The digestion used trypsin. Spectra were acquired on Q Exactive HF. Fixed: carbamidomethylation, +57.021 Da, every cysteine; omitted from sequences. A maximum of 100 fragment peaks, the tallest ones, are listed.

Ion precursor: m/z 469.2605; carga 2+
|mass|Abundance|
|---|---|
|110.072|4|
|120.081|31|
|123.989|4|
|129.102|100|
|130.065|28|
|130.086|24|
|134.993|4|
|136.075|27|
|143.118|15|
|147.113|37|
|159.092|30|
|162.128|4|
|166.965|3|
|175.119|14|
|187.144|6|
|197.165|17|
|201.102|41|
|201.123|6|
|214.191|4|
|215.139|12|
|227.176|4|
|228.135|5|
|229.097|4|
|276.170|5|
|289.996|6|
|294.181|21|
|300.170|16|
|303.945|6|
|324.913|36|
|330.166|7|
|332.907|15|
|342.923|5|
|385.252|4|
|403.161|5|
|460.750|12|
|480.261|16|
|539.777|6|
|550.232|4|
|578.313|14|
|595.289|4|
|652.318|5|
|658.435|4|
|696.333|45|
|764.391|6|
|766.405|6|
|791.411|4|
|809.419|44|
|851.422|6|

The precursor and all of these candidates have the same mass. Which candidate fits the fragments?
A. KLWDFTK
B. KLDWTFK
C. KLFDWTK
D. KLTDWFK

Answer: D
Totals of matched b and y ions: 4 for A, 5 for B, 4 for C and 7 for D.

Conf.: firm
Assignments: 129.102: y1-H2O; 696.333: y5; 809.419: y6; 147.113: y1; 120.081: Imm-F; 159.092: Imm-W; 130.086: y1-NH3; 294.181: y2; 480.261: y3; 460.750: precursor-NH3^2+; 330.166: int. LTD; 403.161: int. TDW; 276.170: y2-H2O; 214.191: a2; 550.232: int. TDWF; 791.411: b6; 595.289: y4